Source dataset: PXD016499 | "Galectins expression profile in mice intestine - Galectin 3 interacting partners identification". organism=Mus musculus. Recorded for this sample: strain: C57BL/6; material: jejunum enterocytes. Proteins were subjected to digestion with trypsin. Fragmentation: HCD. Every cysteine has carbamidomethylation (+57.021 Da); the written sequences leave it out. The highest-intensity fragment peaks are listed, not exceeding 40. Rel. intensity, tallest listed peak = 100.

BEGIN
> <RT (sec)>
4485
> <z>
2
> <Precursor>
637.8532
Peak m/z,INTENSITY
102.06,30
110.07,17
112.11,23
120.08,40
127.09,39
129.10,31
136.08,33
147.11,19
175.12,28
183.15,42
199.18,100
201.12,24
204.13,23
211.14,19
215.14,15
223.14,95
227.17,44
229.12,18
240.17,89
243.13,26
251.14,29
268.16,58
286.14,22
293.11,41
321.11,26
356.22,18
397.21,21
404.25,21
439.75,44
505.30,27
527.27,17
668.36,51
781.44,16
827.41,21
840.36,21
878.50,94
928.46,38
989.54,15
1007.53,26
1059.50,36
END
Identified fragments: 147.11 -> y1, 204.13 -> y2, 404.25 -> y4, 505.30 -> y5, 668.36 -> y6, 781.44 -> y7, 878.50 -> y8, 439.75 -> y8^2+, 1007.53 -> y9, 268.16 -> b2, 397.21 -> b3, 129.10 -> y1-18, 989.54 -> y9-18, 251.14 -> b2-17, 127.09 -> a1, 240.17 -> a2, 183.15 -> PI-28 internal, 201.12 -> SL internal, 211.14 -> PI internal, 215.14 -> LE-28 internal, 243.13 -> LE internal, 102.06 -> imm E, 136.08 -> imm Y
Putative peptide: [Delta:H(2)C(2)]-QLEPIYTSLGK (prob. 75%)